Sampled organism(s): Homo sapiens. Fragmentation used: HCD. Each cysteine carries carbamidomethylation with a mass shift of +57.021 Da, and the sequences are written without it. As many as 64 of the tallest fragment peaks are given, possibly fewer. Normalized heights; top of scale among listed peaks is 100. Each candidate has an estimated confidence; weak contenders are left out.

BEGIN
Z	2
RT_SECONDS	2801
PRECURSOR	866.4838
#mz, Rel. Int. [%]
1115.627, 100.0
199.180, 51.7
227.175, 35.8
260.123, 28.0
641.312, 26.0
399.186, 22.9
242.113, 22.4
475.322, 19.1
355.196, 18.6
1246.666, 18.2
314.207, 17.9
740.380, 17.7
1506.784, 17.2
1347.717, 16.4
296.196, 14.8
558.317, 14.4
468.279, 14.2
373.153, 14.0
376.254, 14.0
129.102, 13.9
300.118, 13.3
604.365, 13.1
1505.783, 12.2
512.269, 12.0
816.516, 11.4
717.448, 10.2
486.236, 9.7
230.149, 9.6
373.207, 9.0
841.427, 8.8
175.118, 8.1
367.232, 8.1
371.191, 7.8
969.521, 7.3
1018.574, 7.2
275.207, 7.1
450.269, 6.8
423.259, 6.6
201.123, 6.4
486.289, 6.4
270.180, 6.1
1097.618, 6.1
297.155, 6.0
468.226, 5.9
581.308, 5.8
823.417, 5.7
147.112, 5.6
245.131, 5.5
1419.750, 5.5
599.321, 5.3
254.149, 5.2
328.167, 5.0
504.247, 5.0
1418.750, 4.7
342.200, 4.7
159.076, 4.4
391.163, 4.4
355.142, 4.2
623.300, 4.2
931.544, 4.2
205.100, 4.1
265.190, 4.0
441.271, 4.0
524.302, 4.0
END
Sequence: LLSATMPSDVLEVTKK 99%
Calculated mass: 1730.9488 Da; Error: +2.4 ppm; Intensity explained: 78%; Source protein: Eukaryotic initiation factor 4A-I (EIF4A1, P60842); Protein's organism: Homo sapiens; Neutral mass: 1730.953 Da; Order not fixed by the main ion series: none
What each peak is:
y1-18 129.102
y1 147.112
internal SA 159.076
a2 199.180
internal LS 201.123
b2 227.175
internal TK 230.149
internal SAT-18 242.113
internal SAT 260.123
y2 275.207
b3-18 296.196
internal PSD 300.118
b3 314.207
internal VLE 342.200
b4-18 367.232
internal LSAT 373.207
y3 376.254
internal SATM 391.163
internal PSDV 399.186
internal VLEV 441.271
b5-18 468.279
y4 475.322
b5 486.289
internal PSDVL 512.269
y10(2+) 558.317
b6-18 599.321
y5 604.365
internal PSDVLE 641.312
y6 717.448
y7 816.516
y8 931.544
y9 1018.574
y10-18 1097.618
y10 1115.627
y11 1246.666
y12 1347.717
y13 1418.750
y13+i 1419.750
y14 1505.783
y14+i 1506.784